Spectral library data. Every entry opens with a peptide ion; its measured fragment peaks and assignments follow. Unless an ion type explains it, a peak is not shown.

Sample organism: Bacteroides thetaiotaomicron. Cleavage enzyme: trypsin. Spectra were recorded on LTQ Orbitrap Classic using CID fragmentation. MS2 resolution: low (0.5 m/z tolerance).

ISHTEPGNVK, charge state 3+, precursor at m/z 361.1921
568.3|17 "b5"
514.4|76 "y5"
484.9|100 "y9 2+"
475.8|55 "y9-H2O 2+"
343.3|34 "y3-NH3"
284.6|46 "b5 2+"
257.7|68 "y5 2+"
147.1|13 "y1"
Assignment confidence: almost certain, 99%

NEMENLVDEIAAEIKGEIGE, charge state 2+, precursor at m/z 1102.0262
1886.0|33 "b17"
1572.7|32 "b14 isotope"
1571.8|39 "b14"
1554.7|28 "b14-NH3"
1459.6|31 "b13 isotope"
1458.5|42 "b13"
1373.7|30 "y13"
1330.5|23 "b12 isotope"
1329.5|37 "b12"
1313.6|21 "b12-NH3 isotope"
1312.5|23 "b12-NH3"
1258.5|59 "b11 or y12"
1170.5|17 "b10-NH3"
1057.4|29 "b9-NH3"
1017.6|30 "y10 isotope"
1016.6|60 "y10"
1000.4|86 "b18 2+"
945.5|96 "y9 or b8"
943.5|24 "b17 2+"
875.6|17 "y8 isotope"
874.5|95 "y8"
830.4|16 "b7"
813.5|17 "b7-NH3"
746.5|29 "y7 isotope"
745.5|72 "y7"
731.2|22 "b6"
727.4|19 "y7-H2O"
632.4|100 "y6"
614.5|27 "y6-H2O"
Assignment confidence: almost certain, 99%